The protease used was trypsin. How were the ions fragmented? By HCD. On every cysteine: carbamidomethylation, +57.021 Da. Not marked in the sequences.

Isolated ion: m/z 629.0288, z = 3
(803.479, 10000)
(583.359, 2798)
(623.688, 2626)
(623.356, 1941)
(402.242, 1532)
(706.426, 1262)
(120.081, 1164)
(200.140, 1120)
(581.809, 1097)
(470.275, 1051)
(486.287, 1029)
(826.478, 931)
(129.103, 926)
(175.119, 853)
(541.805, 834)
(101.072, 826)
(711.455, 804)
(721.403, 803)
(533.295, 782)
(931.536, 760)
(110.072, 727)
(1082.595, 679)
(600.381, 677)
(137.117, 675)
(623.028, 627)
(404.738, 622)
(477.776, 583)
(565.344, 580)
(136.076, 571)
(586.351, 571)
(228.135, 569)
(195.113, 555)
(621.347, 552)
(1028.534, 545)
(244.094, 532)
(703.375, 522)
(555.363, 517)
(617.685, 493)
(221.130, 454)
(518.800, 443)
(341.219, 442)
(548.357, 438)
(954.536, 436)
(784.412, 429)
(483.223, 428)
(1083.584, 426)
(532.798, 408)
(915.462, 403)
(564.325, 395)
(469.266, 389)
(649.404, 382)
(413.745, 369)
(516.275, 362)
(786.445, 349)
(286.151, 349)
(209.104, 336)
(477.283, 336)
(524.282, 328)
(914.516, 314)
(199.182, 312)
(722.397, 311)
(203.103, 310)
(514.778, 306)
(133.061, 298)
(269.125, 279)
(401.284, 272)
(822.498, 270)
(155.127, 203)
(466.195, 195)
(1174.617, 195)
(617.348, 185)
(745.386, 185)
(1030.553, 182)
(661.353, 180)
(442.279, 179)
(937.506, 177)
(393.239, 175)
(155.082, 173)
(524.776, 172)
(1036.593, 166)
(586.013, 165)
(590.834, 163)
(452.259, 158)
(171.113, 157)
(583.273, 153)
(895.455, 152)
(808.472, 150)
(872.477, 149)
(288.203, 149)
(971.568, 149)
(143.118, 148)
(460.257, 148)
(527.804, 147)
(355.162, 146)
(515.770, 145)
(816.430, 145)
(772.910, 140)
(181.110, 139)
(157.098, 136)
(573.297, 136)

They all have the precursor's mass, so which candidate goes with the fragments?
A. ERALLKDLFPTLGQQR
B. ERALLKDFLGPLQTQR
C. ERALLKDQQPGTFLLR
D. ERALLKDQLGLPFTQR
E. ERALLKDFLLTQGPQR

Option C. Matched b and y fragment ions: 8 for A, 8 for B, 20 for C, 11 for D and 8 for E.

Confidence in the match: high
Matched peaks: immonium Q at 101.072 | immonium F at 120.081 | internal PG at 155.082 | y(1) at 175.119 | internal DQ at 244.094 | b(2)-NH3 at 269.125 | b(2) at 286.151 | y(2) at 288.203 | y(7)-H2O²⁺ at 393.239 | y(3) at 401.284 | y(7)²⁺ at 402.242 | b(7)-H2O²⁺ at 404.738 | b(7)²⁺ at 413.745 | a(4) at 442.279 | b(4)-H2O at 452.259 | b(8)-NH3²⁺ at 469.266 | b(4) at 470.275 | b(8)²⁺ at 477.776 | b(9)-H2O²⁺ at 532.798 | b(9)-NH3²⁺ at 533.295 | b(9)²⁺ at 541.805 | y(4) at 548.357 | a(5) at 555.363 | b(5)-H2O at 565.344 | b(10)-NH3²⁺ at 581.809 | b(5) at 583.359 | y(15)³⁺ at 586.013 | prec-H2O³⁺ at 623.028 | prec-NH3³⁺ at 623.356 | prec-NH3³⁺ iso1 at 623.688 | y(5) at 649.404 | y(6) at 706.426 | b(6) at 711.455 | y(7)-NH3 at 786.445 | y(7) at 803.479 | b(7)-H2O at 808.472 | b(7) at 826.478 | y(8)-NH3 at 914.516 | y(8) at 931.536 | b(8)-NH3 at 937.506 | b(8) at 954.536 | b(9) at 1082.595 | y(10) at 1174.617